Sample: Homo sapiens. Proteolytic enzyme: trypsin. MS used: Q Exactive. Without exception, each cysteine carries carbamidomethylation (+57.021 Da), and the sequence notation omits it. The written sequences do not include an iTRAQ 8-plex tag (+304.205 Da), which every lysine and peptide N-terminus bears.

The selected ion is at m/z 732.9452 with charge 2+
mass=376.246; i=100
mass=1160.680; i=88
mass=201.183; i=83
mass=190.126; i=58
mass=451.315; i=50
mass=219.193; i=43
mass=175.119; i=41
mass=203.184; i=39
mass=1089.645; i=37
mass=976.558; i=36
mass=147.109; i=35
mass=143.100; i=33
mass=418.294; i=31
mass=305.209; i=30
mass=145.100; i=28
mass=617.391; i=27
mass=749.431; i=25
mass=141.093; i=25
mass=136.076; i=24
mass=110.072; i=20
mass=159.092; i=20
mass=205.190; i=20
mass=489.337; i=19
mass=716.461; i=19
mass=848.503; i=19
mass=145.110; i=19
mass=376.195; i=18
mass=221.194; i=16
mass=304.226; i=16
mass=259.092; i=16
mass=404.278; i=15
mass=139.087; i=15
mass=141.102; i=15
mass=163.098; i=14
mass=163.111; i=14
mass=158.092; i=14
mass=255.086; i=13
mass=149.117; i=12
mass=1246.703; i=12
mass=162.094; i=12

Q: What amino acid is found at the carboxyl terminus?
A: That is arginine (R).

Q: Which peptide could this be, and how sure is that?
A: AIQVFLLGGSR
Probability: 0.99

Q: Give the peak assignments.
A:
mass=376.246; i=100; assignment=b1
mass=1160.680; i=88; assignment=?
mass=201.183; i=83; assignment=?
mass=190.126; i=58; assignment=?
mass=451.315; i=50; assignment=?
mass=219.193; i=43; assignment=?
mass=175.119; i=41; assignment=y1
mass=203.184; i=39; assignment=?
mass=1089.645; i=37; assignment=y10
mass=976.558; i=36; assignment=y9
mass=147.109; i=35; assignment=?
mass=143.100; i=33; assignment=?
mass=418.294; i=31; assignment=?
mass=305.209; i=30; assignment=?
mass=145.100; i=28; assignment=?
mass=617.391; i=27; assignment=b3
mass=749.431; i=25; assignment=y7
mass=141.093; i=25; assignment=?
mass=136.076; i=24; assignment=?
mass=110.072; i=20; assignment=?
mass=159.092; i=20; assignment=?
mass=205.190; i=20; assignment=?
mass=489.337; i=19; assignment=b2
mass=716.461; i=19; assignment=b4
mass=848.503; i=19; assignment=y8
mass=145.110; i=19; assignment=?
mass=376.195; i=18; assignment=y4
mass=221.194; i=16; assignment=?
mass=304.226; i=16; assignment=?
mass=259.092; i=16; assignment=?
mass=404.278; i=15; assignment=?
mass=139.087; i=15; assignment=?
mass=141.102; i=15; assignment=?
mass=163.098; i=14; assignment=?
mass=163.111; i=14; assignment=?
mass=158.092; i=14; assignment=y1-NH3
mass=255.086; i=13; assignment=?
mass=149.117; i=12; assignment=?
mass=1246.703; i=12; assignment=?
mass=162.094; i=12; assignment=?

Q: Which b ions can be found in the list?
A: b1, b2, b3 and b4.

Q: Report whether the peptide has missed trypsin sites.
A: No site was missed.